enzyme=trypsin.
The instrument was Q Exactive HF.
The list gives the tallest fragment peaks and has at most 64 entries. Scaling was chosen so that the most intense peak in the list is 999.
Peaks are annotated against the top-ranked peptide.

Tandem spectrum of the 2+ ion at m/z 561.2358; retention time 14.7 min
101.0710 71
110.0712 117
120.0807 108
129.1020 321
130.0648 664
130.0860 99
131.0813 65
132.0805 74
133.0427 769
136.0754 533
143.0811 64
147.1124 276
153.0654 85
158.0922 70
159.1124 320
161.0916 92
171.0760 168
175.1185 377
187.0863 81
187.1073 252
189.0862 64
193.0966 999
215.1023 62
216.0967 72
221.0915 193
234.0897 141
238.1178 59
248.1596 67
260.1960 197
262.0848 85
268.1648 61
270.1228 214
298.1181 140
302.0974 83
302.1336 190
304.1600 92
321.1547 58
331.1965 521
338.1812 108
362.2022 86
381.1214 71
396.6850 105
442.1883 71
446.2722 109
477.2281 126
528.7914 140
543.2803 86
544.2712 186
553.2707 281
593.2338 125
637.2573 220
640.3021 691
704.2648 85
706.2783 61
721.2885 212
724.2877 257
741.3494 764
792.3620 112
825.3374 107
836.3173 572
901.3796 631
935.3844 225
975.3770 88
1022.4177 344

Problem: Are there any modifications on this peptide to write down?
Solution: Yes. To be listed: carbamidomethylation on C3.

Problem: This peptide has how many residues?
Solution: Length: 9 residues.

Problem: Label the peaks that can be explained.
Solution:
101.0710  imm Q
133.0427  imm C(cam)
136.0754  imm Y
158.0922  y1-NH3
175.1185  y1
193.0966  a2
221.0915  b2
321.1547  y2-NH3
338.1812  y2
381.1214  b3
442.1883  y7-H2O²⁺
553.2707  y4
640.3021  y5
741.3494  y6
901.3796  y7

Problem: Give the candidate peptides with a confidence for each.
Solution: GYC[Carbamidomethyl]TSSQYR, probability 99%
Probable second peptide in the scan: VSVDQC[Carbamidomethyl]EER, charge 2, m/z 561.25; its peaks: b2 187.1073, y2 304.1600, y4 593.2338, y5 721.2885, y6 836.3173, y7 935.3844, y8 1022.4177